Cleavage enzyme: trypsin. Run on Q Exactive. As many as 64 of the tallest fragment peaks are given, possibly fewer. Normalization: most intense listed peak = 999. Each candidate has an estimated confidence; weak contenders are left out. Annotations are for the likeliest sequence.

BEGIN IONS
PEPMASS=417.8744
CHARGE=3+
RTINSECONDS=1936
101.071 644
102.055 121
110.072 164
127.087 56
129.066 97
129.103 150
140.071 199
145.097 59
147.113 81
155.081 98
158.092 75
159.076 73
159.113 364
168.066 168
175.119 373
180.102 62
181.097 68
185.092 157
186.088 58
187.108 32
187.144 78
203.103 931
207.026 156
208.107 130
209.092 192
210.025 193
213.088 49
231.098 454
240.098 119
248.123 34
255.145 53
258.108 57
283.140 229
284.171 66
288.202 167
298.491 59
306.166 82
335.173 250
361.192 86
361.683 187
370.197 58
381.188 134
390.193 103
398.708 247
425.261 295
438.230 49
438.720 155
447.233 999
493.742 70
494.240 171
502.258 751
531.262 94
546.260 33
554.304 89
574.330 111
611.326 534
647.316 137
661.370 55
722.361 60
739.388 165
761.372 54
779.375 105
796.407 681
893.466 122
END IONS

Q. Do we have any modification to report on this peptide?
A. No modifications to list.

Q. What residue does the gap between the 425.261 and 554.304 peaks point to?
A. It works out to 129.043, which fits glutamate (E) (residue mass 129.043).

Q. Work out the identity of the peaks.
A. imm Q = 101.071, imm E = 102.055, imm H = 110.072, int(PG-CO) = 127.087, int(PG) = 155.081, y1-NH3 = 158.092, y1 = 175.119, int(GQ) = 186.088, a2 = 203.103, b2-H2O = 213.088, b2 = 231.098, int(EQ-H2O) = 240.098, int(EQ) = 258.108, int(QPG) = 283.140, y2 = 288.202, y8(3+) = 298.491, y5(2+) = 306.166, y6-H2O(2+) = 361.192, y6-NH3(2+) = 361.683, y6(2+) = 370.197, y7-NH3(2+) = 390.193, y7(2+) = 398.708, y3 = 425.261, y8-H2O(2+) = 438.230, y8-NH3(2+) = 438.720, y8(2+) = 447.233, y9-H2O(2+) = 502.258, y4 = 554.304, y5 = 611.326, y6-NH3 = 722.361, y6 = 739.388, y7-NH3 = 779.375, y7 = 796.407, y8 = 893.466

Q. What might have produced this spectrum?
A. TEQPGQGEHLR (prob. 99%)